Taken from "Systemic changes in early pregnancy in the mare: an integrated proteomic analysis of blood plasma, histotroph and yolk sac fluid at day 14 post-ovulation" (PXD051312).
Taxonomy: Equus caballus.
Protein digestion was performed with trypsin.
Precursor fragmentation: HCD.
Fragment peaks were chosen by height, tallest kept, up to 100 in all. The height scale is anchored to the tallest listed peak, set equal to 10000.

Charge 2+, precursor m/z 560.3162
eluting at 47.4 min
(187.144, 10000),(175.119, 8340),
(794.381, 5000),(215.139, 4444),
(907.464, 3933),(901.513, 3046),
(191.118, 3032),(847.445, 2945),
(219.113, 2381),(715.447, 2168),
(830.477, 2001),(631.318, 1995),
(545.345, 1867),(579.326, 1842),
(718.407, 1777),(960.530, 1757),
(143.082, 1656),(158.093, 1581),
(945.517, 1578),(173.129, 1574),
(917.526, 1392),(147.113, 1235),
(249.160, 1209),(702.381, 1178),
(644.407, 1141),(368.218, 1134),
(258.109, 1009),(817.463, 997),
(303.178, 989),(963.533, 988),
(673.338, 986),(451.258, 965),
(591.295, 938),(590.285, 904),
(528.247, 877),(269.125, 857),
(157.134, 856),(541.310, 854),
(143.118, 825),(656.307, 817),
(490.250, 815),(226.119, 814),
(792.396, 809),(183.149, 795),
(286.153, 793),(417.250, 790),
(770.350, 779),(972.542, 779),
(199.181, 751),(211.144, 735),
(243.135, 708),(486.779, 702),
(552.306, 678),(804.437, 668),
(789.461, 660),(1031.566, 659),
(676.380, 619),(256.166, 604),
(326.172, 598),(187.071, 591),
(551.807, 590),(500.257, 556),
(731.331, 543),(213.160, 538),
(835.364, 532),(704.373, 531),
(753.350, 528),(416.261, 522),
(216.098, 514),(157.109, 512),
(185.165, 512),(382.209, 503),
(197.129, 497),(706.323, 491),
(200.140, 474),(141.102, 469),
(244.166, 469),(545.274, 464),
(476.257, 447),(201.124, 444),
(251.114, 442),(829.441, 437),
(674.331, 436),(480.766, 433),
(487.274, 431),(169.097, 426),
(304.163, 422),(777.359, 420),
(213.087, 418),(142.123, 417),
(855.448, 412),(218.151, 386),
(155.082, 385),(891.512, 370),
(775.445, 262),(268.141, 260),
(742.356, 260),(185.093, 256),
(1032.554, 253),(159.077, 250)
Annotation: 175.119 y_1 +R, 303.178 y_2 +Q, 416.261 y_3 +L, 579.326 y_4 +Y, 368.218 y_5^2 +R, 143.082 b_2 +AA, 256.166 b_3 +L, 541.310 b_5 +ER, 704.373 b_6 +Y, 817.463 b_7 +L, 945.517 b_8 +Q, 157.109 y_1-H2O, 158.093 y_1-NH3, 286.153 y_2-NH3, 718.407 y_5-NH3, 847.445 y_6-NH3, 960.530 y_7-NH3, 480.766 y_7-NH3^2, 1031.566 y_8-NH3, 676.380 a_6, 789.461 a_7, 917.526 a_8, 551.807 precursor-NH3^2, 552.306 precursor-NH3^2+i
Best hit: AALERYLQR - very high, 99%
Modified residues: none; Chemical formula: C49H82N16O14; Precursor error: -1.6 ppm; Matched intensity: 29%; Bond coverage: 7 of 8; Neutral mass: 1118.618 Da